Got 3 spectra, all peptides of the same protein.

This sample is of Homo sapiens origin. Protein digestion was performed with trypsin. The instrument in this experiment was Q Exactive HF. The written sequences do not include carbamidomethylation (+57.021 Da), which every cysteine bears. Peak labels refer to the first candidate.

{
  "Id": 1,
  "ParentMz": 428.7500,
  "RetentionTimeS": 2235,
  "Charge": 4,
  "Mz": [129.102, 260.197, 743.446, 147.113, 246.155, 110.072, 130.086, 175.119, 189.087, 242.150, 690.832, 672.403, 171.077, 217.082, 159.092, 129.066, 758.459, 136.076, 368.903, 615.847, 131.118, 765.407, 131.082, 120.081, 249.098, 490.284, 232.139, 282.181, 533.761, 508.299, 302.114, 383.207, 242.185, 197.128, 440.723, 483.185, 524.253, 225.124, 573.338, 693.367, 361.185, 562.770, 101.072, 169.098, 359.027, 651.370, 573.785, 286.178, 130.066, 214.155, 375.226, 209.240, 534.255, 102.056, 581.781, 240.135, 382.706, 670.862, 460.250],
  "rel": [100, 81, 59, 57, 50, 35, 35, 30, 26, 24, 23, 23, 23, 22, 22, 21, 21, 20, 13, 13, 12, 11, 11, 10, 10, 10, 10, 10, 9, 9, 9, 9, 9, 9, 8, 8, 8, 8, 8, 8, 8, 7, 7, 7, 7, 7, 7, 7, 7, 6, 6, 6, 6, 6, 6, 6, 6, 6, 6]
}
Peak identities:
imm. Q 101.072
imm. E 102.056
y1 175.119
a2 214.155
b2-NH3 225.124
b2 242.150
y2 246.155
y3 361.185
y4 460.250
y9 2+ 508.299
y5 573.338
y12-NH3 2+ 670.862
y7 758.459
Top candidate: LQIQVDEKGKIVDAR
Estimated probability: 99%
Could also be: n/a

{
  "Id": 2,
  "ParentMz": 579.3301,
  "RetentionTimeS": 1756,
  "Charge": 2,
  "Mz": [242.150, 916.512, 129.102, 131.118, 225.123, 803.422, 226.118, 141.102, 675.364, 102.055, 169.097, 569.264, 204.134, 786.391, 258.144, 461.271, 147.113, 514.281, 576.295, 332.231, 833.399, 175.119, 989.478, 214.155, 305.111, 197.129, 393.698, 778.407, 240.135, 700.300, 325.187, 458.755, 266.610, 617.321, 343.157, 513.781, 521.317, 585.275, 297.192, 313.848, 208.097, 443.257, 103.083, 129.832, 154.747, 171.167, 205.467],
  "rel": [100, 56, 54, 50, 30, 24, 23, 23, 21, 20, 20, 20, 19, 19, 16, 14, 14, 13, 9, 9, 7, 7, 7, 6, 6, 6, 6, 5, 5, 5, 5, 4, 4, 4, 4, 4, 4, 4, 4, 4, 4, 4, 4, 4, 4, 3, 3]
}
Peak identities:
imm. E 102.055
y1-H2O 129.102
y1 147.113
y2 204.134
a2 214.155
b2-NH3 225.123
int(EK-H2O) 240.135
b2 242.150
int(EK) 258.144
y3 332.231
y7-NH3 2+ 393.698
y4-H2O 443.257
y8 2+ 458.755
y4 461.271
y9-H2O 2+ 513.781
y9-NH3 2+ 514.281
y5 576.295
y6 675.364
y7-NH3 786.391
y7 803.422
y8 916.512
Top candidate: LQIQVDEKGK
Estimated probability: 99%
Could also be: n/a

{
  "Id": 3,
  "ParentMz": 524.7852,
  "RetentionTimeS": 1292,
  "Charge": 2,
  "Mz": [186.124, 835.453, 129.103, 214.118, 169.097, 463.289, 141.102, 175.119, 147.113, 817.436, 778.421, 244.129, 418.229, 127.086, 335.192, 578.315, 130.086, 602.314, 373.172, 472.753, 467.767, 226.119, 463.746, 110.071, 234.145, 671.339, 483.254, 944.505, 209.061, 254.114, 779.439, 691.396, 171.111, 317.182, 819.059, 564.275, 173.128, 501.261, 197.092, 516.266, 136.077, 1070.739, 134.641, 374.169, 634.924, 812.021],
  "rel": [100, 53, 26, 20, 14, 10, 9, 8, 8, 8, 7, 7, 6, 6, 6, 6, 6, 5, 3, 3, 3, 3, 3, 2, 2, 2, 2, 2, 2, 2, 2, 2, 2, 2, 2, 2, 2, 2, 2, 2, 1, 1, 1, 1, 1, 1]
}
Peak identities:
y1-H2O 129.103
y1-NH3 130.086
y1 147.113
a2 186.124
b2-NH3 197.092
b2 214.118
y2 234.145
int(DK) 244.129
b3-NH3 254.114
y3-H2O 317.182
y3 335.192
int(GSLD) 373.172
y8 2+ 418.229
y4 463.289
y9 2+ 467.767
precursor-NH3 2+ 516.266
y5 578.315
y6 691.396
y7 778.421
y8-H2O 817.436
y8 835.453
Top candidate: NVGSLDKTSK
Estimated probability: 99%
Could also be: n/a

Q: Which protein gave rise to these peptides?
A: Iron-sulfur cluster assembly enzyme ISCU (ISCU, Q9H1K1).

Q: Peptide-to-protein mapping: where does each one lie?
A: NVGSLDKTSK (48-57), LQIQVDEKGK (75-84), LQIQVDEKGKIVDAR (75-89).

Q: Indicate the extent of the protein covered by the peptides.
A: Coverage by residue: 25 of 167 (15%).